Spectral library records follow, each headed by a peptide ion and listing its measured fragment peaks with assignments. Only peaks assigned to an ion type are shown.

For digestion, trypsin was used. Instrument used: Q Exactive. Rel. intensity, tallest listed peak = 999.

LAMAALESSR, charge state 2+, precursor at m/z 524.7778
84.045 25 imm. E-H2O
86.097 999 imm. L/I
104.053 277 imm. M
115.087 53 internal AA-CO
143.082 33 internal AA
157.134 164 a2
175.090 70 internal AM-CO
175.119 66 y1
185.129 201 b2
203.085 59 internal AM
256.165 33 internal AAL
274.122 75 internal AMA
316.168 36 b3
332.158 22 y3-NH3
349.183 92 y3
478.226 134 y4
591.310 216 y5
662.346 417 y6
733.385 520 y7
864.424 378 y8
935.459 185 y9
Certainty: 99%